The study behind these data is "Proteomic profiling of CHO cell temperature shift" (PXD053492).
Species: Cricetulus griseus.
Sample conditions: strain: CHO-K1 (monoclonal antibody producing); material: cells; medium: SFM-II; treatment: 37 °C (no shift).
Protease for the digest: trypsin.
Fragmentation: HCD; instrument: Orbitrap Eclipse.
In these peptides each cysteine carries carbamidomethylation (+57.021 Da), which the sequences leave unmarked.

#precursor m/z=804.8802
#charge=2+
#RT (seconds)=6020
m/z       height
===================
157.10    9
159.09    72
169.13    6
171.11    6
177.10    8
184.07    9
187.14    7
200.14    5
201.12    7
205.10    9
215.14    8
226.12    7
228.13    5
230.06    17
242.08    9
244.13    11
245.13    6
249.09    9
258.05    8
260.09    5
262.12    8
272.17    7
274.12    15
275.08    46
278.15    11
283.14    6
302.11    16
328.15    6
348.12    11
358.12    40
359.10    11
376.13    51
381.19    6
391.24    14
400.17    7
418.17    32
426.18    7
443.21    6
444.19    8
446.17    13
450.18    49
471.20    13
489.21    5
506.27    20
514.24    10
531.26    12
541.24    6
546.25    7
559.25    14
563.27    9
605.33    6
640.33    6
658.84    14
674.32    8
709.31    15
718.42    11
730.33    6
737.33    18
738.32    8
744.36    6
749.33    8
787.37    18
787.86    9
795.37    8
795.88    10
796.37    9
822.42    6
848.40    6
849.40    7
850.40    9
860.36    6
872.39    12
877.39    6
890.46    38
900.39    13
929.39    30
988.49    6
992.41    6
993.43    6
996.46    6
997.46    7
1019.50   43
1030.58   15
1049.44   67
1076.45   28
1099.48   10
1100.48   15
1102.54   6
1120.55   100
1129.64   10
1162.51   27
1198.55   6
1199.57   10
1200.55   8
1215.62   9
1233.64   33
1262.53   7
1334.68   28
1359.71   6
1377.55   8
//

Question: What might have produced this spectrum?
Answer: CNTLTEGDLVDLMK
Match probability: 99%
Other contenders: n/a

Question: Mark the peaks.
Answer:
278.15: y2
391.24: y3
506.27: y4
605.33: y5
718.42: y6
890.46: y8
1019.50: y9
1120.55: y10
1233.64: y11
1334.68: y12
275.08: b2
376.13: b3
489.21: b4
1102.54: y10-18
1215.62: y11-18
658.84: y12-18^2+
258.05: b2-17
358.12: b3-18
359.10: b3-17
471.20: b4-18
795.88: precursor-18^2+
796.37: precursor-17^2+
443.21: internal-DLVD

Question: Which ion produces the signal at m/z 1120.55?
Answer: m/z 1120.55 is due to y10, that is, the last 10 residues (TEGDLVDLMK), charge 1+.

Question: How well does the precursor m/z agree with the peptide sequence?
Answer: The m/z calculates to 804.8840, so the error is -4.8 ppm.

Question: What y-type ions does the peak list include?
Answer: y2, y3, y4, y5, y6, y8, y9, y10, y11 and y12.

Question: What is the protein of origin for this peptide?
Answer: Carbonyl reductase (NADPH) (CHO-CR, Q9JJN7), residues 160 to 173; number of other genes with the same peptide: 1.